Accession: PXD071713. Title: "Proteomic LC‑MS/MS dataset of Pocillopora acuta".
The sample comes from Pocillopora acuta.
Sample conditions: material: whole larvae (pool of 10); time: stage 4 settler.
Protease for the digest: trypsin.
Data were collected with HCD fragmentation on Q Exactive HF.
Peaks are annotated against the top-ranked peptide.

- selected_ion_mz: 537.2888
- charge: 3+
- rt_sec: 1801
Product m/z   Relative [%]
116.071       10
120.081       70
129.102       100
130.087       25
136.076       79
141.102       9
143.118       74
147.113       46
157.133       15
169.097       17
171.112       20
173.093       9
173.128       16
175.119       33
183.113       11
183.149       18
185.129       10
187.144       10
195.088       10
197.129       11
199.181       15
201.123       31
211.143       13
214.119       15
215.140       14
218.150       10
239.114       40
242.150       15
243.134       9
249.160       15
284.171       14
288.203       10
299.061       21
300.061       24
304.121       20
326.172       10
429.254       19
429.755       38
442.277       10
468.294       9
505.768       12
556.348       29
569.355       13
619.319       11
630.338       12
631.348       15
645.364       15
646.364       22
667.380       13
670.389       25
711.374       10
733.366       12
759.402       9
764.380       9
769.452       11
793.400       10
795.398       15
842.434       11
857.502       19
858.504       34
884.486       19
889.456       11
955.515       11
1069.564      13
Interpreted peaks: 129.102 y1-H2O+ | 130.087 y1-NH3+ | 143.118 a2+ | 147.113 y1+ | 171.112 b2+ | 284.171 y2+ | 468.294 y4+ | 670.389 y6+ | 711.374 y13-H2O++ | 769.452 y7+ | 884.486 y8+ | 955.515 y9+ | 1069.564 y10+
Suggested sequence: GLQEINADVTTLAHK, 99%
Modified residues: none; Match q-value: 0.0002; Neutral mass: 1608.845 Da; Order not fixed by the main ion series: G1-L2, Q3-I5, L12-A13